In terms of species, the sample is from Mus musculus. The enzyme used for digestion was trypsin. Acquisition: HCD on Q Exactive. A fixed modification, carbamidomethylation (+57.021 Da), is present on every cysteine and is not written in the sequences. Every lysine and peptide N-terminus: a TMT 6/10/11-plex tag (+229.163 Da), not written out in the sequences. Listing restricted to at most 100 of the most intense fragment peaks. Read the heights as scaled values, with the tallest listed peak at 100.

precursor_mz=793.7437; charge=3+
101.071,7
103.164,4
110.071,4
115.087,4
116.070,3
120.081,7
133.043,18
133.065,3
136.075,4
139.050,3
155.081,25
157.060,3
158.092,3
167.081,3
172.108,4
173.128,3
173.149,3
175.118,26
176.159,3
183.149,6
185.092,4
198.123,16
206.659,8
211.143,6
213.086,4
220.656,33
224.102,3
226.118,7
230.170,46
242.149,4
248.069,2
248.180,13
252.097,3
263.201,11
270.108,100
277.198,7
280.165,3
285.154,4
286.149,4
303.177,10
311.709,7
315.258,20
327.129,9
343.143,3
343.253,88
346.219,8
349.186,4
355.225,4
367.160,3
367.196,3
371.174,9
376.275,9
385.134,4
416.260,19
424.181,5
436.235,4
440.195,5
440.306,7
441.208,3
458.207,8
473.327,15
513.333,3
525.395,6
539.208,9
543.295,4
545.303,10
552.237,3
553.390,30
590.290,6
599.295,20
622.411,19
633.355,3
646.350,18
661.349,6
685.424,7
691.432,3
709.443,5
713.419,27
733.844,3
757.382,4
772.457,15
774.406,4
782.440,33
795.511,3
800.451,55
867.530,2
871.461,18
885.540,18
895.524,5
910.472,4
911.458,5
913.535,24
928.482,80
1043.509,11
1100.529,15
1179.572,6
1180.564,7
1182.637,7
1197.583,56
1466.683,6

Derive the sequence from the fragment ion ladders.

Precursor at m/z 793.7437 and 3+, hence neutral mass 2378.209 Da.

y ladder, read from the C-terminal end, beginning with water plus a proton (19.018):
y1 175.118: +156.100 = R
y2 303.177: +128.059 = Q
y3 416.260: +113.083 = L/I
y4 545.303: +129.043 = E
y5 646.350: +101.047 = T
y6 774.406: +128.056 = Q
y7 871.461: +97.055 = P
y8 928.482: +57.021 = G
y9 1043.509: +115.027 = D
y10 1100.529: +57.020 = G
y11 1197.583: +97.054 = P
y 1466.683: +269.100 = a gap (residues unknown)
Step from the last y ion to MH+: 912.53 = a gap (residues unknown)

Reading the b ions from the N-terminus, with a proton (1.007) as the start:
b1 343.253: +342.246 = L/I with the terminal +229.16
b2 440.306: +97.053 = P
b3 553.390: +113.084 = L/I
b4 713.419: +160.029 = C(+57.02)
b5 800.451: +87.032 = S
b6 913.535: +113.084 = L/I
b 1182.637: +269.102 = a gap (residues unknown)

What the steps support is LPLCSL<gap 269.102>PGDGPQTELQR; they leave the rest open. Any L could be I.

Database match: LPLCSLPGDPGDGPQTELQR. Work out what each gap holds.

269.102 = PGD (calculated 269.101)
Its calculated mass is 2378.210 Da, and the precursor gives 2378.209.

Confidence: 0.99
Annotation: [(175.12, "y1+ +R"), (303.18, "y2+ +Q"), (416.26, "y3+ +L"), (545.30, "y4+ +E"), (646.35, "y5+ +T"), (774.41, "y6+ +Q"), (871.46, "y7+ +P"), (436.24, "y7++"), (928.48, "y8+ +G"), (1043.51, "y9+ +D"), (1100.53, "y10+ +G"), (1197.58, "y11+ +P"), (599.30, "y11++"), (1466.68, "y14+ +PGD"), (733.84, "y14++"), (343.25, "b1+ +L"), (440.31, "b2+ +P"), (553.39, "b3+ +L"), (713.42, "b4+ +C"), (800.45, "b5+ +S"), (913.54, "b6+ +L"), (1182.64, "b9+ +PGD"), (158.09, "y1-NH3+"), (286.15, "y2-NH3+"), (757.38, "y6-NH3+"), (910.47, "y8-H2O+"), (911.46, "y8-NH3+"), (1179.57, "y11-H2O+"), (1180.56, "y11-NH3+"), (590.29, "y11-H2O++"), (782.44, "b5-H2O+"), (895.52, "b6-H2O+"), (315.26, "a1+"), (525.40, "a3+"), (685.42, "a4+"), (772.46, "a5+"), (885.54, "a6+"), (155.08, "int. PG"), (183.15, "int. PL-CO"), (185.09, "int. DP-CO"), (198.12, "int. PQ-CO"), (211.14, "int. PL"), (213.09, "int. DP"), (226.12, "int. PQ"), (242.15, "int. LQ"), (248.07, "int. CS"), (270.11, "int. PGD"), (327.13, "int. GDPG"), (367.16, "int. PGDP"), (371.17, "int. PLC"), (385.13, "int. DPGD"), (424.18, "int. PGDPG"), (458.21, "int. PLCS"), (539.21, "int. PGDPGD"), (552.24, "int. PGDGPQ"), (101.07, "imm Q"), (133.04, "imm C(cam)"), (230.17, "cleaved tag")]